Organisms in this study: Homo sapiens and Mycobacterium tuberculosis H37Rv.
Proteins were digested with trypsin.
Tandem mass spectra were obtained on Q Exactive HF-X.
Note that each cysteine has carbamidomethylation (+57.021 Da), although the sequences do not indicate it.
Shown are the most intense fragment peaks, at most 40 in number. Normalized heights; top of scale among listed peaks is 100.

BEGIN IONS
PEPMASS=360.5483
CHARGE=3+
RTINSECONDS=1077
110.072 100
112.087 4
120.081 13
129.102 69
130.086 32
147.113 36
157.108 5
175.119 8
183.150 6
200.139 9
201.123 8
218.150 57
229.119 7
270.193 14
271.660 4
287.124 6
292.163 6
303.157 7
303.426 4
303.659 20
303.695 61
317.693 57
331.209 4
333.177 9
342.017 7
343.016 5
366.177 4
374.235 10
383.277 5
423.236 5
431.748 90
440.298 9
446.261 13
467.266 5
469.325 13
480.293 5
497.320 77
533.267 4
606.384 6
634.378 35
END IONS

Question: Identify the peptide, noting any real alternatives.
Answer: RILGGHLDAK - 99%

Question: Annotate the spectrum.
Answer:
110.072 immonium H
112.087 immonium R-NH3
129.102 y1-H2O
130.086 y1-NH3
147.113 y1
200.139 y2-H2O
201.123 y2-NH3
218.150 y2
229.119 int LD
270.193 b2
292.163 y5++
317.693 b6++
333.177 y3
366.177 int HLD
374.235 b7++
383.277 b3
423.236 b8-NH3++
431.748 b8++
440.298 b4
446.261 y4
467.266 b9++
469.325 a5
480.293 b5-NH3
497.320 b5
606.384 a6
634.378 b6

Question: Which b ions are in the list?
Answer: b2, b3, b4, b5, b6, b7, b8 and b9.

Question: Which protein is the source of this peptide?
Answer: Haptoglobin (HP, P00738, Homo sapiens), residues 161 to 170; number of other genes with the same peptide: 1.

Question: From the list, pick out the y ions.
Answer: y1, y2, y3, y4 and y5.

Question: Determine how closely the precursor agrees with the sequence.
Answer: The m/z calculates to 360.5489, so the error is -1.5 ppm.